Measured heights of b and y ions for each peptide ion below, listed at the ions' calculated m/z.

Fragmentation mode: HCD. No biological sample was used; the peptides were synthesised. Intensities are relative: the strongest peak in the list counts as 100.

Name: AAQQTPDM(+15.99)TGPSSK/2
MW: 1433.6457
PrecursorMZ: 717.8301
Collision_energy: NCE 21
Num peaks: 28
143.081 5 b2
147.113 3 y1
234.145 5 y2
271.140 20 b3
321.177 1 y3
399.199 20 b4
418.230 7 y4
468.211 3 y9(2+)
475.251 8 y5
500.246 61 b5
518.734 1 y10(2+)
576.299 6 y6
582.764 8 y11(2+)
597.299 1 b6
646.793 39 y12(2+)
682.312 6 y13(2+)
712.326 1 b7
723.334 3 y7
838.361 2 y8
859.361 2 b8
935.414 100 y9
960.409 3 b9
1017.431 3 b10
1036.462 35 y10
1164.520 17 y11
1201.515 2 b12
1288.547 1 b13
1292.579 1 y12

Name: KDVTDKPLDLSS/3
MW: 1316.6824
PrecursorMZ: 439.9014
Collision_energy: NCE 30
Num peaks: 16
106.050 100 y1
193.082 37 y2
244.129 17 b2
343.198 28 b3
392.714 2 b7(2+)
444.245 11 b4
449.256 17 b8(2+)
506.769 83 b9(2+)
559.272 30 b5
563.311 41 b10(2+)
595.301 4 y11(2+)
606.827 10 b11(2+)
687.367 14 b6
784.420 4 b7
897.504 9 b8
1012.531 6 b9

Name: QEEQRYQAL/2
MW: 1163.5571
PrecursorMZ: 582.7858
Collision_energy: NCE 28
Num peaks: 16
132.102 57 y1
203.139 64 y2
258.108 31 b2
331.198 6 y3
387.151 15 b3
417.691 38 b6(2+)
481.720 24 b7(2+)
517.239 42 b8(2+)
650.362 30 y5
671.311 12 b5
778.421 45 y6
834.374 29 b6
907.463 100 y7
962.433 22 b7
1033.470 8 b8
1036.506 24 y8

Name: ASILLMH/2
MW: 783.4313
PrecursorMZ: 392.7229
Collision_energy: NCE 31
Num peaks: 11
156.077 100 y1
159.076 14 b2
257.146 1 y4(2+)
272.160 2 b3
287.117 53 y2
313.688 1 y5(2+)
385.245 1 b4
400.201 24 y3
513.285 34 y4
626.369 6 y5
713.401 3 y6

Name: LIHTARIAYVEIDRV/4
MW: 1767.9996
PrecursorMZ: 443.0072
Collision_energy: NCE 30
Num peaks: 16
118.086 6 y1
227.175 7 b2
251.653 6 y4(2+)
274.187 28 y2
346.714 15 b6(2+)
364.234 11 b3
389.214 71 y3
438.774 93 b8(2+)
502.298 100 y4
520.306 74 b9(2+)
569.840 17 b10(2+)
631.341 51 y5
634.362 6 b11(2+)
703.394 3 y12(2+)
876.541 27 b8
1039.605 24 b9

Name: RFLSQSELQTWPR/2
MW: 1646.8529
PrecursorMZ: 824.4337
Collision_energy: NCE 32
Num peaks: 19
175.119 40 y1
272.172 69 y2
304.177 10 b2
417.261 13 b3
458.251 37 y3
595.812 17 b10(2+)
632.352 11 b5
687.357 18 y5
800.441 83 y6
848.426 100 b7
961.510 39 b8
1016.516 35 y8
1089.569 49 b9
1144.575 12 y9
1190.616 74 b10
1231.607 20 y10
1344.691 17 y11
1376.696 74 b11
1491.759 73 y12

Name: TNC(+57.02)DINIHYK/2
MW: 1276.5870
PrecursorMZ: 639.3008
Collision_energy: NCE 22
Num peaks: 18
147.113 13 y1
216.098 52 b2
310.176 31 y2
376.129 16 b3
447.235 37 y3
491.155 14 b4
531.755 60 y8(2+)
560.319 12 y4
588.777 34 y9(2+)
604.240 5 b5
674.362 46 y5
718.282 3 b6
787.446 16 y6
831.367 11 b7
902.473 45 y7
968.425 24 b8
1062.504 100 y8
1131.489 13 b9

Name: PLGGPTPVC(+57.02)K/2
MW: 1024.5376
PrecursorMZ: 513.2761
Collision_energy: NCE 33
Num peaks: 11
147.113 52 y1
211.144 47 b2
268.166 35 b3
307.143 27 y2
325.187 16 b4
503.265 48 y4
523.287 7 b6
701.365 19 y6
758.387 24 y7
815.408 100 y8
928.492 51 y9

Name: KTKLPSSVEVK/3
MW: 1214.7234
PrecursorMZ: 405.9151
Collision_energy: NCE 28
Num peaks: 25
147.113 45 y1
230.150 34 b2
237.650 3 y4(2+)
246.181 71 y2
284.694 5 b5(2+)
328.211 4 b6(2+)
358.245 4 b3
371.727 4 b7(2+)
373.208 45 y7(2+)
375.224 20 y3
421.261 4 b8(2+)
429.750 3 y8(2+)
471.329 13 b4
474.292 19 y4
485.782 10 b9(2+)
493.798 7 y9(2+)
535.316 9 b10(2+)
544.322 21 y10(2+)
561.324 52 y5
648.356 59 y6
742.446 5 b7
745.409 100 y7
841.514 7 b8
858.493 27 y8
970.557 8 b9

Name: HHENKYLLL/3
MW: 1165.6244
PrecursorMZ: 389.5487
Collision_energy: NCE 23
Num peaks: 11
132.102 100 y1
245.186 15 y2
259.609 3 b4(2+)
275.125 18 b2
323.656 5 b5(2+)
404.168 4 b3
405.188 22 b6(2+)
461.730 95 b7(2+)
518.272 78 b8(2+)
809.369 4 b6
922.453 7 b7

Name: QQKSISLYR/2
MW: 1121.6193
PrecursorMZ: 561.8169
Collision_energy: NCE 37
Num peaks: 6
175.119 100 y1
338.182 9 y2
538.298 38 y4
651.382 30 y5
738.414 72 y6
866.509 60 y7